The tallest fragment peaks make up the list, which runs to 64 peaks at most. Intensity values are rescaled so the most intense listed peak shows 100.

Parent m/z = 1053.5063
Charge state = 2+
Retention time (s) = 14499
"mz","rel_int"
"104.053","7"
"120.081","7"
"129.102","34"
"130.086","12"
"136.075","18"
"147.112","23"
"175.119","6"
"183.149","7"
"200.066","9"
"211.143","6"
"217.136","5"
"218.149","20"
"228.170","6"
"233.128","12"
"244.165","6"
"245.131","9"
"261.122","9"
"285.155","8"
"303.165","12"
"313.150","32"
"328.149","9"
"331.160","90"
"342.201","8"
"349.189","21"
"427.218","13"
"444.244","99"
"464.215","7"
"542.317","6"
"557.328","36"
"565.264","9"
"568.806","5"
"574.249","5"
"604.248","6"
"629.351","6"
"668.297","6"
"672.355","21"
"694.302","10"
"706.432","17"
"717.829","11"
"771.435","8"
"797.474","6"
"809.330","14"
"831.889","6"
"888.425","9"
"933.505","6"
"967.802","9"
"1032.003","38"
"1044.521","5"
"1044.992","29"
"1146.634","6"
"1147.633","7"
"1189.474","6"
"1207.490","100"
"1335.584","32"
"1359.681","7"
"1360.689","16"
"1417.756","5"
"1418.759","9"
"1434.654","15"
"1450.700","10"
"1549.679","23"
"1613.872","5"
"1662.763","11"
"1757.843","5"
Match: [+43.0058]-SSILLDVKPWDDETDMAK
Confidence: secure, 99%
Modifications: carbamylation on the N-terminus
Elemental formula: C91H144N22O33S
Calculated mass: 2104.9987 Da
Mass error: -0.3 ppm
Share of listed intensity explained: 71%
From protein: Elongation factor 1-beta (EEF1B2, P24534)
Protein's organism: Homo sapiens
Peak assignments: 104.053 [imm(M)], 129.102 [y1-H2O], 130.086 [y1-NH3], 147.112 [y1], 200.066 [b2-H2O], 218.149 [y2], 228.170 [VK internal], 303.165 [a3], 313.150 [b3-H2O], 331.160 [b3], 342.201 [LLD internal], 349.189 [y3], 444.244 [b4], 464.215 [y4], 557.328 [b5], 565.264 [y5], 604.248 [y10 2+], 668.297 [y11 2+], 672.355 [b6], 694.302 [y6], 717.829 [y12 2+], 809.330 [y7], 831.889 [y14 2+], 888.425 [y15 2+], 1044.992 [precursor-NH3 2+], 1189.474 [y10-H2O], 1207.490 [y10], 1335.584 [y11], 1434.654 [y12], 1549.679 [y13], 1662.763 [y14]

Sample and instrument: The sample under study is from Homo sapiens. Sample conditions: material: primary fallopian tube epithelial cells. Protein cleavage by trypsin. Fragmentation was done with HCD.